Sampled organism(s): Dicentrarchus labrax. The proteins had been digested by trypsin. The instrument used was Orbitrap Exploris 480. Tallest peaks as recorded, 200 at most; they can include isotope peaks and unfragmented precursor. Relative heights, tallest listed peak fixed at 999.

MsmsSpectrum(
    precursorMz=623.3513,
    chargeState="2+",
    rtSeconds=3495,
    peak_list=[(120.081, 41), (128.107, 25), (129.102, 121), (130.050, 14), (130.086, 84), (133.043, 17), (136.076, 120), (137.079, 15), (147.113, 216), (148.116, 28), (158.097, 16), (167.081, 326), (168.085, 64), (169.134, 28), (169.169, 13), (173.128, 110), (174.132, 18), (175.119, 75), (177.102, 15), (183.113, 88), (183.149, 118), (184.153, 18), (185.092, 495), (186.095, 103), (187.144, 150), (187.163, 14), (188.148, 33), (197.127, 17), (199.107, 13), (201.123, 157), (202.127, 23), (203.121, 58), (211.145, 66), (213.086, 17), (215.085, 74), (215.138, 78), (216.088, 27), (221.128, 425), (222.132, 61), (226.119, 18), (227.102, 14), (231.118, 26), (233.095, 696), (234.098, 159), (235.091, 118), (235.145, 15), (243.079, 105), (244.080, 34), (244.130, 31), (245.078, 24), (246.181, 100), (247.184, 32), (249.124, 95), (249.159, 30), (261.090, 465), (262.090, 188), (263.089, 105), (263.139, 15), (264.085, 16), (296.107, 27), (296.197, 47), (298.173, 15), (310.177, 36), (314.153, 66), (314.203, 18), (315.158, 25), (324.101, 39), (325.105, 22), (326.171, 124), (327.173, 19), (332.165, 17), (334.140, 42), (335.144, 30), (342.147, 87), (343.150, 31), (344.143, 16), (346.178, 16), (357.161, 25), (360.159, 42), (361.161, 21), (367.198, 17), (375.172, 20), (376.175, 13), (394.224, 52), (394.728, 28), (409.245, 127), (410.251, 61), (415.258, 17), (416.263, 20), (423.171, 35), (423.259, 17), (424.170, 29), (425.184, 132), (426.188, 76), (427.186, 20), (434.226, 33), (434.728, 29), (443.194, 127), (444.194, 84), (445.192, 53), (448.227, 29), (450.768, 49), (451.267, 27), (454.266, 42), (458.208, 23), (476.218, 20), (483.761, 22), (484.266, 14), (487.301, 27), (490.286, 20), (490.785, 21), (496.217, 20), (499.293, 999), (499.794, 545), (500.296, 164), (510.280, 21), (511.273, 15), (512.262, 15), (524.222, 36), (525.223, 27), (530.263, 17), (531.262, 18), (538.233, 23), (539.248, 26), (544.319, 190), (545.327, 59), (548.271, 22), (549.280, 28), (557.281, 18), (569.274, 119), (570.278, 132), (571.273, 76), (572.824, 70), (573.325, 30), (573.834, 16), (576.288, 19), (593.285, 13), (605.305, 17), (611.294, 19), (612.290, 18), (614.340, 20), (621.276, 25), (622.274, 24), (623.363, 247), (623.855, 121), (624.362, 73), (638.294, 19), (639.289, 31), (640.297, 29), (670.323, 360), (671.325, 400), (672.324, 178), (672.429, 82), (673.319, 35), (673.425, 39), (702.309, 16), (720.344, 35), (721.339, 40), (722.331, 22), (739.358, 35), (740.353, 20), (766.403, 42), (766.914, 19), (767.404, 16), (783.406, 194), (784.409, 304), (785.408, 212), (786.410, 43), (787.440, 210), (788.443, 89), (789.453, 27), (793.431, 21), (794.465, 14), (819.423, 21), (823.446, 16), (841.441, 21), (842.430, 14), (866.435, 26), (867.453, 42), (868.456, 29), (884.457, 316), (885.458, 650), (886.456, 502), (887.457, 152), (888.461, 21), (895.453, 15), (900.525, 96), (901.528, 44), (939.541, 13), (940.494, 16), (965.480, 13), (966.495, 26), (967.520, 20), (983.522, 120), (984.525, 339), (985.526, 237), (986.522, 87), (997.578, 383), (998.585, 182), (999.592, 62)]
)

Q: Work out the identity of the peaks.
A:
y1 +R: 175.12
y4 +AAV: 416.26
y5 +A: 487.30
y6 +G: 544.32
y8 +DK: 787.44
y8++: 394.22
y9 +L: 900.53
y9++: 450.77
y10 +P: 997.58
y10++: 499.29
y11++ +F: 572.82
b2 +TF: 249.12
b3 +P: 346.18
y10-H2O++: 490.29
b9-NH3: 884.46
a2: 221.13
parent-H2O++: 614.34
int(PLD): 326.17
int(PLDK): 454.27
immonium F: 120.08
a2 13C: 222.13
int(PLD) 13C: 327.17
y8++ 13C: 394.73
y9++ 13C: 451.27
y10-H2O++ 13C: 490.79
y10++ 13C: 499.79
y10++ 13C2: 500.30
y6 13C: 545.33
y11++ 13C: 573.33
y8 13C: 788.44
y8 13C2: 789.45
y9 13C: 901.53
y10 13C: 998.59
y10 13C2: 999.59

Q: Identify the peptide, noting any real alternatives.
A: TFPLDKGAAAVR
Estimated confidence: 0.99

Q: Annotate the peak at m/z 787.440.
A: At m/z 787.440 the ion is y8, which denotes the last 8 residues (DKGAAAVR), charge 1+.